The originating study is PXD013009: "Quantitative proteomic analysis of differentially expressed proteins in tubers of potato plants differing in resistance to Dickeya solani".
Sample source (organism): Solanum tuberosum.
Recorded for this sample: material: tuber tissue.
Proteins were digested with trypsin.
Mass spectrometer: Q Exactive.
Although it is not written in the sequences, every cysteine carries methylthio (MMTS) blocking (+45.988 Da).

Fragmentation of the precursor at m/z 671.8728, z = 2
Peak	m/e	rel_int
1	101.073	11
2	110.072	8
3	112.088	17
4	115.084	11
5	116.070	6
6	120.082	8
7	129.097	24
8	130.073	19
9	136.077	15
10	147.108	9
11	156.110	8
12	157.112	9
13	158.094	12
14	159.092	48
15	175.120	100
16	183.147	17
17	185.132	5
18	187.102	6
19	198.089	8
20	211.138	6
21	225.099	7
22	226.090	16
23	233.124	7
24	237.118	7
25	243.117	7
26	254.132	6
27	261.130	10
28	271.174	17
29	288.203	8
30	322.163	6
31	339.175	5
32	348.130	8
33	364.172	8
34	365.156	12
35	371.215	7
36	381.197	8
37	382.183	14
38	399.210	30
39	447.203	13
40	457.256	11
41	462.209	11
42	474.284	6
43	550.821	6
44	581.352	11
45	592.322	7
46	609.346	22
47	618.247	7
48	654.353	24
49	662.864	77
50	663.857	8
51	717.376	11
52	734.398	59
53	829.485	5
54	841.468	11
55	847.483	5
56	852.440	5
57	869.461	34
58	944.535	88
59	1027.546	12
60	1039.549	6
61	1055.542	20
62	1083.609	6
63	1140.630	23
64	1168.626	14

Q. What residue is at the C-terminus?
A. R, arginine.

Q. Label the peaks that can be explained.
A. {"112.088": "imm. R-17", "136.077": "imm. Y", "158.094": "y1-17", "159.092": "imm. W", "175.120": "y1", "225.099": "b2-18", "271.174": "y2-17", "288.203": "y2", "371.215": "a3", "381.197": "b3-18", "382.183": "b3-17", "399.210": "b3", "447.203": "internal-PYW", "457.256": "y3-17", "474.284": "y3", "550.821": "y8(2+)", "581.352": "a5", "592.322": "b5-17", "609.346": "b5", "662.864": "precursor-18(2+)", "717.376": "y5-17", "734.398": "y5", "841.468": "a7", "847.483": "y6", "852.440": "b7-17", "869.461": "b7", "944.535": "y7", "1027.546": "a8", "1055.542": "b8", "1083.609": "y8-17", "1140.630": "a9", "1168.626": "b9"}

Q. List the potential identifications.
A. QNRPIPYWIR, high, 99%

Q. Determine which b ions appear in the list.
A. b3, b5, b7, b8 and b9.

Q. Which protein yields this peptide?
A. 60S ribosomal protein L39 (KY290_030541, A0ABQ7U8E7), residues 19 to 28 (shared; other genes: 3).

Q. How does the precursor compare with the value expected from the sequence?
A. Referenced to the computed m/z of 671.8726, the error is +0.3 ppm.